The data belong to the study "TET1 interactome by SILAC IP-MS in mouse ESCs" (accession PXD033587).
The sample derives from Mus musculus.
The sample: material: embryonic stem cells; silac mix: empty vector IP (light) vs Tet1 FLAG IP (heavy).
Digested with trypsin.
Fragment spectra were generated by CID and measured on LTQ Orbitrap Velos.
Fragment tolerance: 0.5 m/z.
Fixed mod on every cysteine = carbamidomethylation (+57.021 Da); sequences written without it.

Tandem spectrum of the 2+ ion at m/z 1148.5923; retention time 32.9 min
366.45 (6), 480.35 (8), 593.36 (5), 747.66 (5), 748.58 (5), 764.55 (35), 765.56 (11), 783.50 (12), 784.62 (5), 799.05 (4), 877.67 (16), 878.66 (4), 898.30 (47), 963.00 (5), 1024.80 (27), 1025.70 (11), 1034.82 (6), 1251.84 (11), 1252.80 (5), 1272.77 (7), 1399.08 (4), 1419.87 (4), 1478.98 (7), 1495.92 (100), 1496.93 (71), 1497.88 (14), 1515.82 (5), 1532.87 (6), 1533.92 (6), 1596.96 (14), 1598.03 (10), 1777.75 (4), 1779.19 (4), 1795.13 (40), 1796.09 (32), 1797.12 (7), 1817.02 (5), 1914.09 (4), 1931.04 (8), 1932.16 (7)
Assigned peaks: y(3) 366.45, y(4) 480.35, y(5) 593.36, y(7)-NH3 747.66, y(13) 2+ 748.58, y(7) 764.55, y(7) 13C 765.56, b(8)-H2O 783.50, b(8)-H2O 13C 784.62, y(14) 2+ 799.05, y(8) 877.67, y(8) 13C 878.66, y(16) 2+ 898.30, y(9) 1024.80, y(9) 13C 1025.70, y(19) 2+ 1034.82, y(11) 1251.84, y(11) 13C 1252.80, b(12) 1272.77, y(12) 1399.08, b(13) 1419.87, y(13)-NH3 1478.98, y(13) 1495.92, y(13) 13C 1496.93, b(14)-NH3 1515.82, b(14) 1532.87, b(14) 13C 1533.92, y(14) 1596.96, y(14) 13C 1598.03, y(16) 1795.13, y(16) 13C 1796.09, b(17) 1817.02, b(18)-NH3 1914.09, b(18) 1931.04, b(18) 13C 1932.16
Putative peptide: VEGSEPTTPFNLFIGNLNPNK[+8.0142] (prob. 99%)
Modified residues: a heavy SILAC label on K21
Chemical formula: C97[13C]6H158N24[15N]2O33
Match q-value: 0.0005